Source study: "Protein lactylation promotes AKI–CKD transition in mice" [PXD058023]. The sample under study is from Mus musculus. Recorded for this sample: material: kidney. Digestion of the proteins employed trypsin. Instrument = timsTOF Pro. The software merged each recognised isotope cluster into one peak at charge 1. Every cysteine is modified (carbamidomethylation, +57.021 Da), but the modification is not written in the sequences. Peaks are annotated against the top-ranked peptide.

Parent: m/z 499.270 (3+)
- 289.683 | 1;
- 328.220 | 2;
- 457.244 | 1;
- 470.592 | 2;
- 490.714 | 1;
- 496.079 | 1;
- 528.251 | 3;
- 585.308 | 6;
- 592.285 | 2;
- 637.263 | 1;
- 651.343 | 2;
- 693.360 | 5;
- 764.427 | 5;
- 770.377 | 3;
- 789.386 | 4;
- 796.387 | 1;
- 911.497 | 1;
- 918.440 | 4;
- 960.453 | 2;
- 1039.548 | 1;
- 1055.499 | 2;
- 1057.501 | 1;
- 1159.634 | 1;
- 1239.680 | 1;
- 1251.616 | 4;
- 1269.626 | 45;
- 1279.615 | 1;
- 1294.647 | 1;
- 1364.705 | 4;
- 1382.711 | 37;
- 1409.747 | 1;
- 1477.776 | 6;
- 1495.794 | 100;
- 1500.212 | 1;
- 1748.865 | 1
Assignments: 457.244 y3 +FYK, 585.308 y5 +GA, 789.386 y7 +GF, 918.440 y8 +E, 1055.499 y9 +H, 528.251 y9^2, 1269.626 y10 +K[hydroxyisobutyryl], 1382.711 y11 +L, 289.683 b4^2, 764.427 b6 +EG, 911.497 b7 +F, 1039.548 b9 +GA, 1251.616 y10-18, 1364.705 y11-18, 1495.794 prec, 328.220 int(LK[hydroxyisobutyryl])
Sequence: ILK[hydroxyisobutyryl]HEGFGAFYK
How sure: good
PTMs: hydroxyisobutyrylation on K3
Elemental formula: C73H106N16O18
Monoisotopic mass: 1494.7871 Da
Share of listed intensity explained: 86%
Species: Mus musculus
Measured neutral mass: 1494.788 Da
Residues the ladder does not order: G8-A9, F10-K12